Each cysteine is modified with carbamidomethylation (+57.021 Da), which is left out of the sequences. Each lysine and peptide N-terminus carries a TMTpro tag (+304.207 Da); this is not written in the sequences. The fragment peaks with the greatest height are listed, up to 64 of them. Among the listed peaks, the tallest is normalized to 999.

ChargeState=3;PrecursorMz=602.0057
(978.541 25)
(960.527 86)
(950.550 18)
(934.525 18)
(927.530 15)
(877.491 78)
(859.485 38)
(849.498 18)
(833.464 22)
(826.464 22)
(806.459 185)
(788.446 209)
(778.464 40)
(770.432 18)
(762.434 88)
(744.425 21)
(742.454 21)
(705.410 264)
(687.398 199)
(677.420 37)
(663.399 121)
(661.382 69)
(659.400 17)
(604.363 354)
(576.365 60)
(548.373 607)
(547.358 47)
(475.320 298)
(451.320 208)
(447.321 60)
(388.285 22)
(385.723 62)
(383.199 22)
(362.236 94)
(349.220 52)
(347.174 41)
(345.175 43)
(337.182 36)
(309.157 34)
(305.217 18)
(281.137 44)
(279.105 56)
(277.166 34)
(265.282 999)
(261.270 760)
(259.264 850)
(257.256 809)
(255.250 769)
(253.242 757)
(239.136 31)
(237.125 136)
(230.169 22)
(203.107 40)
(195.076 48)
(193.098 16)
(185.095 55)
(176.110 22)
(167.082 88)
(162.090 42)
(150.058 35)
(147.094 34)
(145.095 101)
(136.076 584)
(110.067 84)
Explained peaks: {"451.320": "y1", "548.373": "y2", "663.399": "y3", "826.464": "y4", "362.236": "b1", "475.320": "b2", "604.363": "b3", "705.410": "b4", "806.459": "b5", "877.491": "b6", "978.541": "b7", "687.398": "b4-18", "788.446": "b5-18", "859.485": "b6-18", "960.527": "b7-18", "447.321": "a2", "576.365": "a3", "677.420": "a4", "778.464": "a5", "849.498": "a6", "950.550": "a7", "136.076": "immonium Y", "305.217": "tag ion"}
Best candidate: GLETTATYDPK, 99%
Formula: C68[13C]14H132N14[15N]4O26
Monoisotopic mass: 1802.9911 Da
Bond coverage: 10 of 10
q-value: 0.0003
Residues whose order the peaks leave open: none

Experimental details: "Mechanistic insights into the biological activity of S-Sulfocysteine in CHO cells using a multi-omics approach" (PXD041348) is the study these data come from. The sample was sourced from Cricetulus griseus. The sample: run type: fraction series; strain: CHO-K1 GS; material: cells; extract: tryptic peptides, high pH reversed-phase fraction; fraction: fraction 2. Peptides were generated by digestion with trypsin. Instrument of acquisition: timsTOF Pro.